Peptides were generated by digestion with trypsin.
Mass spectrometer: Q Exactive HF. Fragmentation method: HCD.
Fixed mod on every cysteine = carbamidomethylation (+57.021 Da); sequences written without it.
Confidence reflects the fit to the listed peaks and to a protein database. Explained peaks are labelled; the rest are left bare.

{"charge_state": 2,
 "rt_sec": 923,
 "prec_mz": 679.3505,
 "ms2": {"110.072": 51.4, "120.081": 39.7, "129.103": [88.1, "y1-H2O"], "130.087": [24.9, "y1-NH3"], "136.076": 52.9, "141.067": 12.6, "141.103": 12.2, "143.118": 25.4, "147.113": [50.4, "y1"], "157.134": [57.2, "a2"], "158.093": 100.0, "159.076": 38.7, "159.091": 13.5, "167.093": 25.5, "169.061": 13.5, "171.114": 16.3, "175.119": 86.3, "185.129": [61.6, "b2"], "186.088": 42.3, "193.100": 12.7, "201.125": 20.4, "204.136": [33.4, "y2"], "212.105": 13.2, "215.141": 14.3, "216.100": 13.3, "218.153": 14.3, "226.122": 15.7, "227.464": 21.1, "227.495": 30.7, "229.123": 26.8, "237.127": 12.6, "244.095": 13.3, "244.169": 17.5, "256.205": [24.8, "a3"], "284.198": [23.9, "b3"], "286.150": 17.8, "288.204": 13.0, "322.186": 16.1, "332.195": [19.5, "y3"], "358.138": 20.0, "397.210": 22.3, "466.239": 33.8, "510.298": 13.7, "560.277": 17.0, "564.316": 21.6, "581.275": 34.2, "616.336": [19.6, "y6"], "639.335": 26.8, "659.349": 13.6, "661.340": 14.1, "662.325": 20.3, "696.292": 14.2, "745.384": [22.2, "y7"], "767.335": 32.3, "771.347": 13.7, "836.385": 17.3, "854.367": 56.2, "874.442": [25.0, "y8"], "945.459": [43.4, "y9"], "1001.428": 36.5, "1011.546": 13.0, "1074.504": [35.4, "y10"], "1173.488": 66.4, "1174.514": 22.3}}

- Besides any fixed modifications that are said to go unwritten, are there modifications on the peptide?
  No, there is none to report.

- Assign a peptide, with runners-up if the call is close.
  1. ALVEAEENGIQGK (near certain, 99%)